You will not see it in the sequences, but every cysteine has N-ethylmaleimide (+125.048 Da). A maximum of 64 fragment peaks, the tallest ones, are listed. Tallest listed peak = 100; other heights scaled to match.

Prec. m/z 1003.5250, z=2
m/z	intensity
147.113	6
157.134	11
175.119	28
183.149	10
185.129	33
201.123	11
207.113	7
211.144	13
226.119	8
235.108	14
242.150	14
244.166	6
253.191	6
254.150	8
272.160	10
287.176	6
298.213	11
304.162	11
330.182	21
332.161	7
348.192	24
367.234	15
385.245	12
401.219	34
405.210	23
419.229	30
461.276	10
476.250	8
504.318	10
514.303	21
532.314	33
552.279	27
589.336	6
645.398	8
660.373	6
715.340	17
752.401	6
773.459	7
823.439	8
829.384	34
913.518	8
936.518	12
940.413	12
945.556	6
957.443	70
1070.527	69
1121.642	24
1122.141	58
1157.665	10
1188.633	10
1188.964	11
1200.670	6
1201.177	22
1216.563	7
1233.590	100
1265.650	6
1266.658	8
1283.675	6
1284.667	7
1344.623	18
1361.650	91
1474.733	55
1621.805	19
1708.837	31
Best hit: IAISFLQYIQNYFTER (0.99)
Chemical formula: C95H140N22O26 | Precursor mass error: +2.3 ppm | Taxon: Drosophila melanogaster | Order taken from the database: I1-A2
Ions assigned: 157.134: a(2), 175.119: y(1), 185.129: b(2), 201.123: int IS, 207.113: int SF-CO, 235.108: int SF, 242.150: int LQ, 254.150: int AIS-H2O, 272.160: int AIS, 298.213: b(3), 304.162: y(2), 330.182: int ISF-H2O, 348.192: int ISF, 367.234: b(4)-H2O, 385.245: b(4), 405.210: y(3), 419.229: int AISF, 461.276: int ISFL, 476.250: int SFLQ, 504.318: a(5), 514.303: b(5)-H2O, 532.314: b(5), 552.279: y(4), 645.398: b(6), 715.340: y(5), 773.459: b(7), 829.384: y(6), 936.518: b(8), 940.413: y(7)-NH3, 957.443: y(7), 1070.527: y(8), 1216.563: y(9)-NH3, 1233.590: y(9), 1344.623: y(10)-NH3, 1361.650: y(10), 1474.733: y(11), 1621.805: y(12), 1708.837: y(13)

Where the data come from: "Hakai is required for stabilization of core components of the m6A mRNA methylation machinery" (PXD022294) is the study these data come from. Biological source: Drosophila melanogaster. Sample conditions: strain: S2R+; material: cells; genotype: control knockdown (lacZ dsRNA). The proteins underwent trypsin digestion. Peptides were fragmented with HCD and the spectra were recorded on Q Exactive Plus.